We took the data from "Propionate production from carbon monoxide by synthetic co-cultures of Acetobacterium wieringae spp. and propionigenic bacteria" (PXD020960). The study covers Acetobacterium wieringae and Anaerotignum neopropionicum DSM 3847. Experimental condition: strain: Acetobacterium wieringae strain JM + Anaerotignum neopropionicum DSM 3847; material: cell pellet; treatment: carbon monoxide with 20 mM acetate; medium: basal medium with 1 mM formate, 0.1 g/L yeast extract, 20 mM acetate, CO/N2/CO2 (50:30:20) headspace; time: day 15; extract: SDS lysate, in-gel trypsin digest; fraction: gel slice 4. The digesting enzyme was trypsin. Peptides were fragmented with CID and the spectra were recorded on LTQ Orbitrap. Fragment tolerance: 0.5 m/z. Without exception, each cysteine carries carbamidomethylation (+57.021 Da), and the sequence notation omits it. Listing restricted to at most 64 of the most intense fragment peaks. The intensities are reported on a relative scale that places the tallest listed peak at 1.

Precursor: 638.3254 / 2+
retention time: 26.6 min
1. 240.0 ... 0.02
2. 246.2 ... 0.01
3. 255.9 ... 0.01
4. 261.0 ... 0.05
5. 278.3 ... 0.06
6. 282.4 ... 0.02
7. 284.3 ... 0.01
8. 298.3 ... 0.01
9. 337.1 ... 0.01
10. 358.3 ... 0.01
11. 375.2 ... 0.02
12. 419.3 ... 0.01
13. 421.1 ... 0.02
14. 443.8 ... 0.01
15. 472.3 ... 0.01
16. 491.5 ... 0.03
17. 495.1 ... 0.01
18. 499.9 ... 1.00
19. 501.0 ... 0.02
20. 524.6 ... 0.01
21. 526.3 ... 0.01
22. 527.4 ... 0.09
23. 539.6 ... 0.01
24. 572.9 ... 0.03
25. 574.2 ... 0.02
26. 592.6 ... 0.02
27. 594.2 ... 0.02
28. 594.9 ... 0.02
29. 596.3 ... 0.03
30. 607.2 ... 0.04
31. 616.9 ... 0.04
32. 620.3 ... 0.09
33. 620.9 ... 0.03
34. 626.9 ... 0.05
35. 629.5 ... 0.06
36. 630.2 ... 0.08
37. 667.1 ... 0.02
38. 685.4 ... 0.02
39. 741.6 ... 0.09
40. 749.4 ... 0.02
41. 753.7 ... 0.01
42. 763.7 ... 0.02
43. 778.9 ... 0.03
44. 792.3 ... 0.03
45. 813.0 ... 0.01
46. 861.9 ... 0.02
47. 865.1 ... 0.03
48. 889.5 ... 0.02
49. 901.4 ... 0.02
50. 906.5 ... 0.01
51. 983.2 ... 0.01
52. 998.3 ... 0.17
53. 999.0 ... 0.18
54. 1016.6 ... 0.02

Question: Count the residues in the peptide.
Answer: Number of residues: 11.

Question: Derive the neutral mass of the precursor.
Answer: It comes to 1274.636 Da, via (m/z − 1.00728) × 2.

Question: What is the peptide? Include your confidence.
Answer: YNPCVDPALVK
Estimated probability: 0.99

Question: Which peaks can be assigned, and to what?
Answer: [(261.0, "b2-17"), (278.3, "b2"), (499.9, "y9(2+)"), (527.4, "y5"), (629.5, "parent-18(2+)"), (741.6, "y7"), (749.4, "b6"), (999.0, "y9")]

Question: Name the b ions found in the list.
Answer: b2 and b6.

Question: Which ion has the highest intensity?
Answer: At m/z 499.9 the ion is y9(2+), which denotes the last 9 residues (PCVDPALVK), charge 2+.